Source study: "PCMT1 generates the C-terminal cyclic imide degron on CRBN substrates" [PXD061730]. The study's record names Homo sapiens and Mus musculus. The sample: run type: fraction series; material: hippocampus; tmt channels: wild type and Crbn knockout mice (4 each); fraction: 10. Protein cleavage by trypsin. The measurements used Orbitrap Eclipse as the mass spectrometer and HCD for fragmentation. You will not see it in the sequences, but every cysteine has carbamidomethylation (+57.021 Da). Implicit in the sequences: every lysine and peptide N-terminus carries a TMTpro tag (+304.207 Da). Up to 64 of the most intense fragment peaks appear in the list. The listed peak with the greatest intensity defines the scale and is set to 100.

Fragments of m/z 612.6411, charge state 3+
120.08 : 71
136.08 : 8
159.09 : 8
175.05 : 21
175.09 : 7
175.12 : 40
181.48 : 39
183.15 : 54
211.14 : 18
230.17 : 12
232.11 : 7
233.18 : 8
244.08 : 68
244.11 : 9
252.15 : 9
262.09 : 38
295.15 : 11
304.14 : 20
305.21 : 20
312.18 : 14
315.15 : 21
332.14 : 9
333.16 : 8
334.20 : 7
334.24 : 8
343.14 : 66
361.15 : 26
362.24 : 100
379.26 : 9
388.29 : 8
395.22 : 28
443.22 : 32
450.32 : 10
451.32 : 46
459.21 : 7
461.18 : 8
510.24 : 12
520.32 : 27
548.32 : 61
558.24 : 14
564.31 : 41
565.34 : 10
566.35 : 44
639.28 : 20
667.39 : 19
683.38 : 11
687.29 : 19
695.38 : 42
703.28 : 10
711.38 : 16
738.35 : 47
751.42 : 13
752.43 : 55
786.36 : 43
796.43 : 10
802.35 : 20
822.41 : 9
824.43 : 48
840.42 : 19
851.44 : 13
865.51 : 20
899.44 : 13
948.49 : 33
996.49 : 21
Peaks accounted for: imm(F) at 120.08; imm(W) at 159.09; y1 at 175.12; y2-NH3 at 295.15; intact tag at 305.21; y2 at 312.18; a1 at 334.24; b1 at 362.24; y3 at 443.22; y4 at 558.24; b2 at 564.31; a3 at 683.38; y5 at 687.29; b3 at 711.38; y6 at 786.36; b4-H2O at 822.41; b4 at 840.42; y7 at 899.44; y8 at 996.49
Sequences that fit:
#1 GW(+15.99)FEPIVEDMHR - 0.98
Mods: oxidation on W2; Elemental formula: C77[13C]7H123N19[15N]2O23S; Monoisotopic mass: 1834.8997 Da; Precursor error: +1.0 ppm; Source protein: Apolipoprotein E (Apoe, P08226); Taxon: Mus musculus; Measured neutral mass: 1834.901 Da